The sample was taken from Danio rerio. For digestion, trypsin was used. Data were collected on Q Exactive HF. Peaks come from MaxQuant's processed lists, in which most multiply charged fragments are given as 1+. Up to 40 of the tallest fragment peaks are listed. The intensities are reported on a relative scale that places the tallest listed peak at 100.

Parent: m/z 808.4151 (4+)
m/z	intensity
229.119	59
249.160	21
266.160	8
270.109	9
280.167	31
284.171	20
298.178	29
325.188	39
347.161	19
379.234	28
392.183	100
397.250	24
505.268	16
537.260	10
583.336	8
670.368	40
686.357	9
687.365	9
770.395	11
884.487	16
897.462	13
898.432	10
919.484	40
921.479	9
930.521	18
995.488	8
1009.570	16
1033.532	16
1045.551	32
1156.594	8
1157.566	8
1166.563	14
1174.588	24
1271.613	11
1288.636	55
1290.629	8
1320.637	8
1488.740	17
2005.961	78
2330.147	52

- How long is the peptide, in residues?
  It contains 28 residues.

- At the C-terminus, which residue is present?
  Lysine, written K.

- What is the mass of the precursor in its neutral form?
  Using (m/z − 1.00728) × 4, the mass is 3229.631 Da.

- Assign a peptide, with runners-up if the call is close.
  {"DIYLPVTVPINPDGTFSINEDFLSWIHK": 0.99}

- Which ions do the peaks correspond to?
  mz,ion
392.183,b3
2005.961,y17
229.119,b2
1288.636,y10
2330.147,y20
670.368,y5
325.188,int(PIN)
1045.551,y8
280.167,int(PVT-H2O)
298.178,int(PVT)
397.250,y3
1174.588,y9
284.171,y2
930.521,y7
1488.740,y12
505.268,b4
897.462,y15(2+)
1271.613,y10-NH3
270.109,int(PDG)
1157.566,y9-NH3
583.336,y4
1156.594,y9-H2O
266.160,y2-H2O

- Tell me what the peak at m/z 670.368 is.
  Assignment for m/z 670.368: y5, i.e. the last 5 residues (SWIHK), charge 1+.

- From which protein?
  Vitellogenin 6 precursor (vtg6, A0A8M1NG90), residues 1342 to 1369.

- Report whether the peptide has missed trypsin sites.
  Missed sites: 0.

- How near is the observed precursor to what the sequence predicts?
  The theoretical m/z is 808.4157, which gives an error of -0.7 ppm.